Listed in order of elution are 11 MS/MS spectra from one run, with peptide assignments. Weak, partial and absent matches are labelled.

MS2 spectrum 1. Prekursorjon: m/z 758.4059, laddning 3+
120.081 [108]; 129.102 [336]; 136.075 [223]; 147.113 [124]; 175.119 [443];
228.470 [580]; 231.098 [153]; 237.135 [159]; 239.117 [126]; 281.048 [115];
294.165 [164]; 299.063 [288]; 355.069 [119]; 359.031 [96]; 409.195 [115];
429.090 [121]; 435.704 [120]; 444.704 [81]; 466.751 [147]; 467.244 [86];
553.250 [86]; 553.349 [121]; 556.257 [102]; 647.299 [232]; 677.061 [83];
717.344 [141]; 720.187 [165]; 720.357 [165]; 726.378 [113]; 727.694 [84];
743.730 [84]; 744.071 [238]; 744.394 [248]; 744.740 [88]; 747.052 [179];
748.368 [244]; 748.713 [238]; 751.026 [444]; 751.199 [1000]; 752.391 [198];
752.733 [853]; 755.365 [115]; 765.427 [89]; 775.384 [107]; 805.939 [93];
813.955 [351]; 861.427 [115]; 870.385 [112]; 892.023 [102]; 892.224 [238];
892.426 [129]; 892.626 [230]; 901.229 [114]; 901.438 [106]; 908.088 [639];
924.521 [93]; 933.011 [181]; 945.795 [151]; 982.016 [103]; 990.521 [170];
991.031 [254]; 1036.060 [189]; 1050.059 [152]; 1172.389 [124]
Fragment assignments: 175.119: y1 +R, 553.349: y5, 765.427: y16++, 813.955: y17++ +P, 933.011: y19++ +TH, 990.521: y20++ +D, 294.165: b2 +HR, 409.195: b3 +D, 647.299: b5 +TH, 444.704: b8++ +PGS, 1050.059: b21++, 982.016: y20-NH3++, 870.385: b8-H2O, 435.704: b8-H2O++, 556.257: b11-H2O++, 717.344: b15-H2O++, 752.391: precursor-H2O+++, 752.733: precursor-NH3+++, 991.031: y20++ 13C
Likeliest peptide: HRDTHPGSPGSPGPALRPLPAR
Match probability: 0.90
Close rivals: none found
PTMs: none
Matched intensity: 31%
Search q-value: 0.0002
Species: Homo sapiens
Stretches of unproven order: H1-R2, T4-H5, G7-S8, P9-R17, P18-A21

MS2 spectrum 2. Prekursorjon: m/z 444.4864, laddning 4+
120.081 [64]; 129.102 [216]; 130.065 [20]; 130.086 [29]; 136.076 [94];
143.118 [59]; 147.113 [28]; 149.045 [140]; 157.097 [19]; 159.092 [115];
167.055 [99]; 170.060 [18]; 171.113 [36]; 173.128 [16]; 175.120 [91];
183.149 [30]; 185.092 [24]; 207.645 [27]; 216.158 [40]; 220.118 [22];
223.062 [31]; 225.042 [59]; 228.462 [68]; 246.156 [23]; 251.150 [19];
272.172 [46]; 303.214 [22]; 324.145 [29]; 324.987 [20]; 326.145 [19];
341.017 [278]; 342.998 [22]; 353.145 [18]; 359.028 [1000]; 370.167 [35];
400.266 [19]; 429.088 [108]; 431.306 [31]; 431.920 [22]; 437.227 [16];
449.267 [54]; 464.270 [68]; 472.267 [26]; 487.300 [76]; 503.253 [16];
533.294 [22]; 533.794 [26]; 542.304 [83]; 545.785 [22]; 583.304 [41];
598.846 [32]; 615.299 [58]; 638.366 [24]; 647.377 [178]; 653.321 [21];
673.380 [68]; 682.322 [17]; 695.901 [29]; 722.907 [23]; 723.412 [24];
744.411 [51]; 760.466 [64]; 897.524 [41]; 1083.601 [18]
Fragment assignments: 175.120: y1 +R, 272.172: y2 +P, 400.266: y3 +K, 487.300: y4 +S, 673.380: y5 +W, 744.411: y6 +A, 503.253: y8++ +NM(ox), 682.322: y11++ +ETQ, 171.113: b2 +LG, 437.227: y7-H2O++, 143.118: a2, 159.092: imm W
Likeliest peptide: LGLKETQNM(ox)AWSKPR
Match probability: 0.90
Close rivals: none found
PTMs: oxidation on M9
Matched intensity: 15%
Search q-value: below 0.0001
Species: Homo sapiens
Stretches of unproven order: L1-G2, L3-K4, E5-Q7, N8-M9

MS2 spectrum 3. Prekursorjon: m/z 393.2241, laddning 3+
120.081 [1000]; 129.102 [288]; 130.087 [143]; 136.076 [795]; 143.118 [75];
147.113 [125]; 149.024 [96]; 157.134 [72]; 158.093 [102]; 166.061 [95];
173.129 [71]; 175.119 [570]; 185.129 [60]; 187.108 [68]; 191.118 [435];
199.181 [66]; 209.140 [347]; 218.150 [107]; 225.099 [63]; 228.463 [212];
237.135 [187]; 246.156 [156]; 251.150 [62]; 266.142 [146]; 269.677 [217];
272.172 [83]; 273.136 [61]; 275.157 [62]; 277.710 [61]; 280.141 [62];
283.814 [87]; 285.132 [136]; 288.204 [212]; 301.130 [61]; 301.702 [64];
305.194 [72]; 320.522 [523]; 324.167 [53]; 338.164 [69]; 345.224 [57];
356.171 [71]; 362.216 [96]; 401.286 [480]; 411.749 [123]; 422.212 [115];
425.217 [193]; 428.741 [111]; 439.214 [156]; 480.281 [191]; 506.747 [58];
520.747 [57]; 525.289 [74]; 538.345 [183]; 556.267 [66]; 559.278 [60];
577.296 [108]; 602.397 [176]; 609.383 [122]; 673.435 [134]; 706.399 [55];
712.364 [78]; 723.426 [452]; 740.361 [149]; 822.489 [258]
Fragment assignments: 175.119: y1 +R, 288.204: y2 +I, 401.286: y3 +L, 538.345: y4 +H, 269.677: y4++, 609.383: y5 +A, 305.194: y5++, 723.426: y6 +N, 362.216: y6++, 822.489: y7 +V, 411.749: y7++, 480.281: y8++ +H, 320.522: y8+++, 356.171: b3 +AFH, 158.093: y1-NH3, 706.399: y6-NH3, 338.164: b3-H2O, 191.118: a2, 209.140: internal-HV-CO, 237.135: internal-HV, 251.150: internal-HL, 285.132: internal-FH, 422.212: internal-HVNA, 120.081: imm F
Likeliest peptide: AFHVNAHLIR
Match probability: 0.99
Close rivals: none found
PTMs: none
Matched intensity: 56%
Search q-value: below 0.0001
Species: Homo sapiens
Stretches of unproven order: A1-F2

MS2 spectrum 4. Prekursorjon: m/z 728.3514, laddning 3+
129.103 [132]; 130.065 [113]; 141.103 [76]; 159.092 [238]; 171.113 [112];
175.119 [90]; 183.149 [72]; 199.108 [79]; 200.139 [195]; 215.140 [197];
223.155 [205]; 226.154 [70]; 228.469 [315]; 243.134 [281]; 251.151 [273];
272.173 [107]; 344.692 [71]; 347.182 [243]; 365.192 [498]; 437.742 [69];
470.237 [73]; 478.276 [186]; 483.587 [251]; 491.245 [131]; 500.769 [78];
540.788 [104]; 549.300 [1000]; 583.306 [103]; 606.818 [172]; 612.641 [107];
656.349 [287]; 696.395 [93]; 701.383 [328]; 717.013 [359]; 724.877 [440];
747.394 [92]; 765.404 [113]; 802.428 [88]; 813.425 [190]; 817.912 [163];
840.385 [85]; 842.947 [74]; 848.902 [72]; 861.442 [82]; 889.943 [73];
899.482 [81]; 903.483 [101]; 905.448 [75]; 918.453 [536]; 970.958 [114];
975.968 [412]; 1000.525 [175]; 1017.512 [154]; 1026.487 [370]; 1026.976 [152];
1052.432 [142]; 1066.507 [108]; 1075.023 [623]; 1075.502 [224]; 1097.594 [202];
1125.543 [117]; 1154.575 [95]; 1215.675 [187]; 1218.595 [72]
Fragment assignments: 175.119: y1 +R, 272.173: y2 +P, 1017.512: y9, 1154.575: y10 +H, 848.902: y15++, 905.448: y16++ +L, 970.958: y17++ +M, 243.134: b2 +IE, 840.385: y15-NH3++, 1026.487: y18-H2O++, 1026.976: y18-NH3++, 215.140: a2
Likeliest peptide: IEMLENNANHDETSSLLPR
Match probability: 0.90
Close rivals: none found
PTMs: none
Matched intensity: 15%
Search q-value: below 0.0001
Species: Homo sapiens
Stretches of unproven order: I1-E2, E5-N9, D11-L17
Probably co-isolated: KPLPDHVSIVEPKDEILPTTPISEQK, 4+, precursor 728.40. Ions: 226.154: b2, 491.245: y4, 701.383: y6, 802.428: y7, 903.483: y8, 1215.675: b11

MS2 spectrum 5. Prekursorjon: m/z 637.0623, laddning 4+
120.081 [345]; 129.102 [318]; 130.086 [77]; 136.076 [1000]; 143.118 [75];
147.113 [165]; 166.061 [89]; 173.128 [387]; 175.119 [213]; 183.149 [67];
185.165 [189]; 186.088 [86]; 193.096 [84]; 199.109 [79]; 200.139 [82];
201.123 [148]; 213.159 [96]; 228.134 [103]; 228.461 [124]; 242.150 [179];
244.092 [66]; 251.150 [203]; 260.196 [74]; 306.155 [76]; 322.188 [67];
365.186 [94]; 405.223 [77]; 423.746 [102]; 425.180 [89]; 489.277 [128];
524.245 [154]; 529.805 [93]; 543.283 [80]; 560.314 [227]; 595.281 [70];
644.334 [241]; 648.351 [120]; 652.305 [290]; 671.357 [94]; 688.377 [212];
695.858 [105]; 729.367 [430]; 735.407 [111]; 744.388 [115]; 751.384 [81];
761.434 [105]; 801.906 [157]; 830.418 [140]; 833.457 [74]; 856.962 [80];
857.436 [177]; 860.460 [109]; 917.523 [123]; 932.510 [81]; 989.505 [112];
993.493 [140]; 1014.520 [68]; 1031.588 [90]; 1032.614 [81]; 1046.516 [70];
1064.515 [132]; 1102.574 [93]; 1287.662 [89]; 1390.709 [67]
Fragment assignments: 147.113: y1 +K, 860.460: y7, 989.505: y8 +E, 1102.574: y9 +L, 1287.662: y11 +GQ, 644.334: y11++, 744.388: y13++ +SI, 801.906: y14++ +D, 425.180: b4, 524.245: b5 +V, 595.281: b6 +A, 652.305: b7 +G, 129.102: y1-H2O, 130.086: y1-NH3, 543.283: y9-NH3++, 228.134: internal-VAG, 136.076: imm Y
Likeliest peptide: HSAEVAGYQDSIGQLENDLRNTK
Match probability: 0.99
Close rivals: none found
PTMs: none
Matched intensity: 35%
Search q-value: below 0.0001
Species: Homo sapiens
Stretches of unproven order: H1-E4, Y8-Q9, S11-I12, G13-Q14, N17-T22

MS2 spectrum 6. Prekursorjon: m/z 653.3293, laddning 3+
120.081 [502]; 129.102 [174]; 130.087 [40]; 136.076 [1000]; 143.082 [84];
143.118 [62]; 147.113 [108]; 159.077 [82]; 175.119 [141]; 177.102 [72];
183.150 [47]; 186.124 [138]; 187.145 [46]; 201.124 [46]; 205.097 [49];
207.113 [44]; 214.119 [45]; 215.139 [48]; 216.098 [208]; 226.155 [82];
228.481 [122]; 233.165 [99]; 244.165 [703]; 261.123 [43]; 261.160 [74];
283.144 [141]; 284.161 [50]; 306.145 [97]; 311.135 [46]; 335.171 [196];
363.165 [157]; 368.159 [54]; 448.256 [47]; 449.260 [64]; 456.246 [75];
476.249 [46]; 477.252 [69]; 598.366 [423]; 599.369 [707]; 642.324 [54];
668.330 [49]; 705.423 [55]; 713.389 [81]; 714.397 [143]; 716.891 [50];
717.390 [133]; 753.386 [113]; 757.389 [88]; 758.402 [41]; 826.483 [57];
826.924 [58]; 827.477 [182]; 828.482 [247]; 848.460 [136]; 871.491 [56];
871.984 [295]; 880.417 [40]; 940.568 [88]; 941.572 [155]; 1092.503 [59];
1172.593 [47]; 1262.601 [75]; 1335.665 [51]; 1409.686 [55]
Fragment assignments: 147.113: y1 +K, 244.165: y2 +P, 456.246: y4 +PD, 757.389: y7 +GML, 1172.593: y11, 1335.665: y12 +Y, 668.330: y12++, 753.386: y14++ +GI, 826.924: y15++ +F, 143.082: b2 +AA, 306.145: b3 +Y, 129.102: y1-H2O, 130.087: y1-NH3, 226.155: y2-H2O, 368.159: internal-YFG, 120.081: imm F, 136.076: imm Y
Likeliest peptide: AAYFGIYDTAKGMLPDPK
Match probability: 0.99
Close rivals: none found
PTMs: none
Matched intensity: 38%
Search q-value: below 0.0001
Species: Homo sapiens
Stretches of unproven order: G5-I6, D8-K11, G12-L14, P15-D16

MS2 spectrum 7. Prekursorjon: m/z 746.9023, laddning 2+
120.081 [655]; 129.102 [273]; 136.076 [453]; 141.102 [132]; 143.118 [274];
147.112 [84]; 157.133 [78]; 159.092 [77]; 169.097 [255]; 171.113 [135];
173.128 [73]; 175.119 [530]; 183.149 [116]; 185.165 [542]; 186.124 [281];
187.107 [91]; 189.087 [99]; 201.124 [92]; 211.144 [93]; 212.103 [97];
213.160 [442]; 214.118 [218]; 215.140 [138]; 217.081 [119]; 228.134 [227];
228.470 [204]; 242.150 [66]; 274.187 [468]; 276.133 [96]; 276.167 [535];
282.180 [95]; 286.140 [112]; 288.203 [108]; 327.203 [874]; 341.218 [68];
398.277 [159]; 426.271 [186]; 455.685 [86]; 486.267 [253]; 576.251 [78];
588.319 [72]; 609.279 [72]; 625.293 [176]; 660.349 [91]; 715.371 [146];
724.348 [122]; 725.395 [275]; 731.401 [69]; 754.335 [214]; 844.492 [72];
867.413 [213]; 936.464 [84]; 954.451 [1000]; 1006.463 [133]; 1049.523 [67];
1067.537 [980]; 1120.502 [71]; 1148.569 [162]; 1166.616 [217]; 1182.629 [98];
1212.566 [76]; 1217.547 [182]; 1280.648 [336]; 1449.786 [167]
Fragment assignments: 175.119: y1 +R, 276.167: y2 +T, 625.293: y5 +FSD, 754.335: y6 +E, 867.413: y7 +L, 954.451: y8 +S, 1067.537: y9 +I, 1166.616: y10 +V, 1280.648: y11 +N, 213.160: b2 +VL, 327.203: b3 +N, 426.271: b4 +V, 1049.523: y9-H2O, 185.165: a2, 398.277: a4, 173.128: internal-IS-CO, 186.124: internal-NV-CO, 189.087: internal-DT-CO, 201.124: internal-IS, 214.118: internal-NV, 217.081: internal-DT, 228.134: internal-LN, 120.081: imm F
Likeliest peptide: VLNVISLEFSDTR
Match probability: 0.99
Close rivals: none found
PTMs: none
Matched intensity: 59%
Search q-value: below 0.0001
Species: Homo sapiens
Stretches of unproven order: V1-L2, F9-D11
Probably co-isolated: GLDVEDVKFVINYDYPNSSEDYIHR, 4+, precursor 747.61. Ions: 171.113: b2, 286.140: b3, 1006.463: y8, 1120.502: y9, 1217.547: y10

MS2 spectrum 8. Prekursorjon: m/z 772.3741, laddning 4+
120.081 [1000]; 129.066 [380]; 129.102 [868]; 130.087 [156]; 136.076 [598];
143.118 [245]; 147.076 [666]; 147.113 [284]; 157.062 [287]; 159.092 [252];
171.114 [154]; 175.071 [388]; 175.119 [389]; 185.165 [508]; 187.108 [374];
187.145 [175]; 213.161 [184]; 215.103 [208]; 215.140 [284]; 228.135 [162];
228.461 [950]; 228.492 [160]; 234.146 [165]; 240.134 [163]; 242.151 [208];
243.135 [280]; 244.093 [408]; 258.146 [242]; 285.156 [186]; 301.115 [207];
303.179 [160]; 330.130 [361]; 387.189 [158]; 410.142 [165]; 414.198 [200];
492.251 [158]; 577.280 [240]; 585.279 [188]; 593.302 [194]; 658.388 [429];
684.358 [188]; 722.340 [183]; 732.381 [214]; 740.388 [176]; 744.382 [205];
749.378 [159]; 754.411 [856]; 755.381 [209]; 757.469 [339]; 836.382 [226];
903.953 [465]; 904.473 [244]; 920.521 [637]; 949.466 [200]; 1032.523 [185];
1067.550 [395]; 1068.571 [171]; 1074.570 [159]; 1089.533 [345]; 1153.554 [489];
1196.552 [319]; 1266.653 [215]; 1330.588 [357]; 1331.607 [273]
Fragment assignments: 147.113: y1 +K, 585.279: y4 +YQM(ox), 722.340: y5 +H, 836.382: y6 +N, 949.466: y7 +L, 1153.554: y9 +GF, 577.280: y9++, 1266.653: y10 +L, 684.358: y11++ +T, 175.071: b2 +SS, 129.102: y1-H2O, 130.087: y1-NH3, 157.062: b2-H2O, 244.093: b3-H2O, 301.115: b4-H2O, 414.198: b5-H2O, 147.076: a2, 258.146: internal-SGL, 387.189: internal-SDAL, 120.081: imm F, 136.076: imm Y, 159.092: imm W
Likeliest peptide: SSSGLLEWESKSDALETLGFLNHYQM(ox)K
Match probability: 0.90
Close rivals: none found
PTMs: oxidation on M26
Matched intensity: 38%
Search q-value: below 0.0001
Species: Homo sapiens
Stretches of unproven order: S3-E16, G19-F20, Y24-M26

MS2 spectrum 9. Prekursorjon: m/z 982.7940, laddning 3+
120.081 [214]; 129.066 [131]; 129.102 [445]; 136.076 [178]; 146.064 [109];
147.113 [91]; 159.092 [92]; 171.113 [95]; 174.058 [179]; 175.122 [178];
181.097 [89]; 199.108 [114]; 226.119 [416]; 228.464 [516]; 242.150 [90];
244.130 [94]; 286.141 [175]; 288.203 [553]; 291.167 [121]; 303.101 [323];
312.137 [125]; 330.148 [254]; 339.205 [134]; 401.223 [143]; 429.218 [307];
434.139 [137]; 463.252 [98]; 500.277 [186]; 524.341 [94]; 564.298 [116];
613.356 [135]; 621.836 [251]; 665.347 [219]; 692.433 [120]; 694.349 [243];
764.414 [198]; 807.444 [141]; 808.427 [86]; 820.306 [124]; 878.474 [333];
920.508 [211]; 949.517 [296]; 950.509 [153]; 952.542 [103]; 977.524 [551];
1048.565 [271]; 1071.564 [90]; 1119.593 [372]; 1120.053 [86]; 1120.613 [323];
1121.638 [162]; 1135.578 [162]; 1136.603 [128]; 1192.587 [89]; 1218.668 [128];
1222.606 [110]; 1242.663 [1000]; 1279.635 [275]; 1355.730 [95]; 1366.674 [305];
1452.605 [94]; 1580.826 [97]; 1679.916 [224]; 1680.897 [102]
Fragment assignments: 175.122: y1 +R, 288.203: y2 +I, 694.349: y5 +YQD, 807.444: y6 +I, 878.474: y7 +A, 949.517: y8 +A, 1135.578: y9 +W, 1222.606: y10 +S, 1279.635: y11 +G, 1366.674: y12 +S, 1192.587: y20++, 174.058: b1 +(ac)-M, 303.101: b2 +E, 434.139: b3 +M, 820.306: b6 +EKE, 1452.605: b11, 1120.053: y19-NH3++, 146.064: a1, 120.081: imm F, 136.076: imm Y, 159.092: imm W
Likeliest peptide: (ac)-MEMEKEFEQIDKSGSWAAIYQDIR
Match probability: 0.99
Close rivals: none found
PTMs: acetylation on the N-terminus
Matched intensity: 32%
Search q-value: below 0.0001
Species: Homo sapiens
Stretches of unproven order: K5-E6, F7-D11, Y20-D22

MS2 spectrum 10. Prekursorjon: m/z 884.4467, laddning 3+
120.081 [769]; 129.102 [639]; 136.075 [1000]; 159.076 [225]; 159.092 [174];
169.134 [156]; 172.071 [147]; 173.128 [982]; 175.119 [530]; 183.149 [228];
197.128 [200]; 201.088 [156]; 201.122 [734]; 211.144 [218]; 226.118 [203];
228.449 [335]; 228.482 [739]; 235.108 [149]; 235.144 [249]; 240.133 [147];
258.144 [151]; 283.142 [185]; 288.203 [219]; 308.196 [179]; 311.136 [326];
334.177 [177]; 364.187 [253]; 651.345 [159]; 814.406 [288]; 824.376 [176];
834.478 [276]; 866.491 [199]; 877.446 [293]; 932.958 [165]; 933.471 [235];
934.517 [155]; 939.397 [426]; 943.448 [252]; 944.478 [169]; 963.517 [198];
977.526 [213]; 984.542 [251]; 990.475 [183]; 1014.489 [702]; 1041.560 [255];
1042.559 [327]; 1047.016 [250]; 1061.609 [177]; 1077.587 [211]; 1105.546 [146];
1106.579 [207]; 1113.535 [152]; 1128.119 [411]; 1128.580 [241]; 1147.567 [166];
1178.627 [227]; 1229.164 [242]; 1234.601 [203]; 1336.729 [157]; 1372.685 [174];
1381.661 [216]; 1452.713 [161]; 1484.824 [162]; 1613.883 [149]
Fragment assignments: 175.119: y1 +R, 877.446: y9, 1105.546: y11 +EV, 1234.601: y12 +E, 1381.661: y13 +F, 1452.713: y14 +A, 932.958: y18++, 990.475: y19++ +D, 1047.016: y20++ +L, 159.076: b2 +SA, 258.144: b3 +V, 240.133: b3-H2O, 120.081: imm F
Likeliest peptide: SAVTSLLDGLNQAFEEVSSQSGGAKR
Match probability: 0.90
Close rivals: none found
PTMs: none
Matched intensity: 19%
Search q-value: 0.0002
Species: Homo sapiens
Stretches of unproven order: S1-A2, T4-L6, G9-Q12, E16-V17, S18-K25

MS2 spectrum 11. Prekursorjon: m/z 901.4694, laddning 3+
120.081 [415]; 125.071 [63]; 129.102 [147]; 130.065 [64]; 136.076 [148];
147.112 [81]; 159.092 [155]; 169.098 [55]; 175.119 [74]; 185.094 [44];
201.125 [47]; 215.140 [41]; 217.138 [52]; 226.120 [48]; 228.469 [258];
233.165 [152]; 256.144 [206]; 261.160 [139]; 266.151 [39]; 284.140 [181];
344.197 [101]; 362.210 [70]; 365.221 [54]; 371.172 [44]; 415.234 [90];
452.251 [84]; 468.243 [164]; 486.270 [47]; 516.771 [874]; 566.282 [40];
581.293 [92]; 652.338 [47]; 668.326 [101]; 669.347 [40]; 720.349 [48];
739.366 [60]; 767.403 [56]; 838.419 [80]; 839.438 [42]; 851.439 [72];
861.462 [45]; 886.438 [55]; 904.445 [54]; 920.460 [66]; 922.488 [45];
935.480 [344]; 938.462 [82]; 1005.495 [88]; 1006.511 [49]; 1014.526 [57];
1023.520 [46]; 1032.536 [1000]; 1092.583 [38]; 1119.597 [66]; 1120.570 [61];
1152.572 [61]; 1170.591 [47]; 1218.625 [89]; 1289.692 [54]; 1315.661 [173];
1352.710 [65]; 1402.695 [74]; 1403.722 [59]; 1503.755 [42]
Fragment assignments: 147.112: y1 +K, 261.160: y3 +GG, 935.480: b9, 468.243: b9++, 1032.536: b10 +P, 516.771: b10++, 581.293: b11++ +E, 129.102: y1-H2O, 486.270: y5-H2O, 1023.520: y21-H2O++, 1014.526: b10-H2O
Likeliest peptide: QGDLQPPAKPEQGSSASRPVPASRGGK
Match probability: 0.60
Close rivals: none found

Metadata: The sample is from Homo sapiens. Sample conditions: strain: HEK-293T; material: nuclear extract; extract: mNeonGreen-Trap immunoprecipitation. The peptides come from proteins digested with trypsin. The mass spectrometer used was Orbitrap Exploris 480, with HCD as the fragmentation method.